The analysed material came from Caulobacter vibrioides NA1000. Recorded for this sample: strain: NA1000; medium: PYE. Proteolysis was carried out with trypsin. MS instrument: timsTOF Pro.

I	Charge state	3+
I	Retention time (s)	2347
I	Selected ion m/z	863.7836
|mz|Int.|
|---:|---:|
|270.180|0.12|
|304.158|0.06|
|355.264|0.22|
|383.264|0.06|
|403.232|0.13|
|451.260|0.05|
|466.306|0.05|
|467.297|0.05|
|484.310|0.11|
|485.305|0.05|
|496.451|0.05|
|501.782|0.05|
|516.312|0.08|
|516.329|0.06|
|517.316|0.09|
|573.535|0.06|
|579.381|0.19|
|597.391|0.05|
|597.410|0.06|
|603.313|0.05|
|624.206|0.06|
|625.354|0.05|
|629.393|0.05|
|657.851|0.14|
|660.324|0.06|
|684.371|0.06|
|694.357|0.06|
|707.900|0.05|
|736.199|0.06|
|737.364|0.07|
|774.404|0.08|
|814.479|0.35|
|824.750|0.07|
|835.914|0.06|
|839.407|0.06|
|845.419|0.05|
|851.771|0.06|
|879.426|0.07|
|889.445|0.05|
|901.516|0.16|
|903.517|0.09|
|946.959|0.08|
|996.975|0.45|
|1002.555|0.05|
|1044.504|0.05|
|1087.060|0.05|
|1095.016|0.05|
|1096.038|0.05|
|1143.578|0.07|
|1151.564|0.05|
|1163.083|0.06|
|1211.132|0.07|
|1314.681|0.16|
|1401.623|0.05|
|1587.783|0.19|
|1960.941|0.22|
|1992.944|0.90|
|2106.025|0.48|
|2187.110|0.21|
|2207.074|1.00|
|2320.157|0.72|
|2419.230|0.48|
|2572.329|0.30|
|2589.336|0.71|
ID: VAVLTITDTRDEASDTSGQILVER - very high
Formula: C108H185N31O42
Monoisotopic mass: 2588.3293 Da
Error: -0.1 ppm
Organism: Caulobacter vibrioides
Measured neutral mass: 2588.329 Da
Order not shown by the fragments: V1-A2, T7-E12, A13-D15, G18-Q19, E23-R24
Peak labels: {"270.18": "b3", "304.16": "y2", "383.26": "b4", "403.23": "y3", "451.26": "y8++", "466.31": "b5-H2O", "484.31": "b5", "501.78": "y9++", "516.31": "y4", "579.38": "b6-H2O", "597.39": "b6", "629.39": "y5", "657.85": "b12++", "814.48": "y7", "835.91": "b16-H2O++", "879.43": "b17-H2O++", "901.52": "y8", "996.98": "y18++", "1002.56": "y9", "1044.50": "y19-H2O++", "1143.58": "b22++", "1151.56": "y21-H2O++", "1314.68": "b12", "1587.78": "b15", "1960.94": "b19", "1992.94": "y18", "2106.03": "y19", "2187.11": "b21", "2207.07": "y20", "2320.16": "y21", "2419.23": "y22", "2589.34": "parent"}